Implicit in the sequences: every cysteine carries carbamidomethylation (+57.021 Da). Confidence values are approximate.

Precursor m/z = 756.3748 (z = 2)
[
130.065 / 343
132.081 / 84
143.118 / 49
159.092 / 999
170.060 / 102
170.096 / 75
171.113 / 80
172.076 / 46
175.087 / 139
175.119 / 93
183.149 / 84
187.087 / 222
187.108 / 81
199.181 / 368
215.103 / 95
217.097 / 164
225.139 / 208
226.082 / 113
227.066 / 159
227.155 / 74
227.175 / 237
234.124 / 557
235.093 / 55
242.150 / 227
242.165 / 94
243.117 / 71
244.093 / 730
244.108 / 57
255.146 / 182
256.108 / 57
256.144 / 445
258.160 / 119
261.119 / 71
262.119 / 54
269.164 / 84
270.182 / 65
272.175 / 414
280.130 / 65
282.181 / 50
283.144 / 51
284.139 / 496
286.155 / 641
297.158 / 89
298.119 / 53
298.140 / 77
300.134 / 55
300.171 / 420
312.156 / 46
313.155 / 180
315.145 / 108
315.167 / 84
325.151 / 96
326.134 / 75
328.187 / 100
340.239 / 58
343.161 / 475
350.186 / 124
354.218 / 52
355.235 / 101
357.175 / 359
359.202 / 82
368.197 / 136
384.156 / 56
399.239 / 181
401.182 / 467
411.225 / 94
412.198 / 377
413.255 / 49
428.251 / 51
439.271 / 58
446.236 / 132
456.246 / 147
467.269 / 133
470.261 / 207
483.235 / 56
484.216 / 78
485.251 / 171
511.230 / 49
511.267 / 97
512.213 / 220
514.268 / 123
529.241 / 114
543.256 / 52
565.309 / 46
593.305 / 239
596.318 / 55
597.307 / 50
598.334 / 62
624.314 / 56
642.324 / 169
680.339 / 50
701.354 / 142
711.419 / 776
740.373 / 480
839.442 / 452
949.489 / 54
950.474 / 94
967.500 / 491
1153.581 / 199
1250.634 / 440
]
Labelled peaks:
159.092,immonium W
234.124,a2
967.500,y8
740.373,y6
839.442,y7
1250.634,y10
272.175,y2
412.198,internal PWQ
593.305,y5
1153.581,y9
255.146,y2-NH3
446.236,y4
511.267,internal PWQV
950.474,y8-NH3
175.119,y1
359.202,y3
244.108,b2-H2O
262.119,b2
949.489,y8-H2O
Candidates, best first:
1. NFPWQVFFSSPR, probability 0.99
Modified residues: none; Precursor mass error: -0.5 ppm; Share of listed intensity explained: 31%; Source protein: Complement C1s subcomponent (C1S, A0A9L0SXE9); Protein positions: 469-480; Measured neutral mass: 1510.735 Da; Order taken from the database: N1-F2

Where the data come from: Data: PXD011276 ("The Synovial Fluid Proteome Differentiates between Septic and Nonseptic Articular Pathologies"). Organism: Equus caballus. Recorded for this sample: material: synovial fluid; health: osteochondrosis; extract: ProteoMiner low-abundance protein enrichment, on-bead tryptic digest. The protease used was trypsin. MS/MS acquired on Q Exactive.